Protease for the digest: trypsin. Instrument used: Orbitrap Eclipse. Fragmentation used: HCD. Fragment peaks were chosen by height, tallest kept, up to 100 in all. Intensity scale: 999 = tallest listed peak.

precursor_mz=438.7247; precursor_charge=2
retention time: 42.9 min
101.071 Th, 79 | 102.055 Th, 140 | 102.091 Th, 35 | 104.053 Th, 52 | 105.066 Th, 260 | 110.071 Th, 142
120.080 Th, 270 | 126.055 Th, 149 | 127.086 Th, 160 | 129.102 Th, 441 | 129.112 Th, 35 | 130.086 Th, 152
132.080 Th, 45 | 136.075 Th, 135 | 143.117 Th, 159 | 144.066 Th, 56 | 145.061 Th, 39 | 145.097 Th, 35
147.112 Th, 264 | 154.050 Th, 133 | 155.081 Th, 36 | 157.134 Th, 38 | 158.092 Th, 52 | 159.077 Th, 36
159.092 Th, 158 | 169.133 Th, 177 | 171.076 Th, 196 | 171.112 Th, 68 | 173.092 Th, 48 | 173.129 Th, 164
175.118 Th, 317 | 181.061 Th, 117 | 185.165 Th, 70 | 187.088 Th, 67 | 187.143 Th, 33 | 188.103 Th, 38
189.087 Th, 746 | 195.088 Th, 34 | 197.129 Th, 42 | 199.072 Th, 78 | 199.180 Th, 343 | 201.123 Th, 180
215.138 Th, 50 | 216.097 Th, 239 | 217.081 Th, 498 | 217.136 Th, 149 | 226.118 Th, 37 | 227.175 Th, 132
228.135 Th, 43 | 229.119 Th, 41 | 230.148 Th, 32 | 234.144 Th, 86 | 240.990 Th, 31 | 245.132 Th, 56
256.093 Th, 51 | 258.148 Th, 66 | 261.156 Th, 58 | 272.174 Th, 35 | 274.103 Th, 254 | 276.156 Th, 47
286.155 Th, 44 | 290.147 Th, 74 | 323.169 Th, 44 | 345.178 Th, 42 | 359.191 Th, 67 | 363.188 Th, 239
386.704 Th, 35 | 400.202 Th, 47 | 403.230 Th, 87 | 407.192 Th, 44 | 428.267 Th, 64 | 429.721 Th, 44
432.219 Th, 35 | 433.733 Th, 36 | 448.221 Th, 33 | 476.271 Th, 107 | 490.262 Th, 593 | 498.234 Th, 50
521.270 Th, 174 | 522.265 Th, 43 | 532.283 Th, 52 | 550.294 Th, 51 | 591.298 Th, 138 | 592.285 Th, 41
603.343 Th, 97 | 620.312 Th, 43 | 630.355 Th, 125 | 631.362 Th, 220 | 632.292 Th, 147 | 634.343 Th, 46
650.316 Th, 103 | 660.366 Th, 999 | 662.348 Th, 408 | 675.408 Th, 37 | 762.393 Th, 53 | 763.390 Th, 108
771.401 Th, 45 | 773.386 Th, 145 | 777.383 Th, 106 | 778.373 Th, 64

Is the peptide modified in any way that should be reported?
No reportable modification.

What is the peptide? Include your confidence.
SEGISLDR, very high, 99%

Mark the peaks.
* 660.37 = y6
* 189.09 = a2
* 490.26 = y4
* 217.08 = b2
* 175.12 = y1
* 274.10 = b3
* 102.06 = imm. E
* 603.34 = y5
* 403.23 = y3
* 199.07 = b2-H2O
* 290.15 = y2
* 158.09 = y1-NH3
* 256.09 = b3-H2O
* 771.40 = y7-H2O
* 429.72 = parent-H2O 2+
* 129.11 = imm. R

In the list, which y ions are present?
y1, y2, y3, y4, y5 and y6.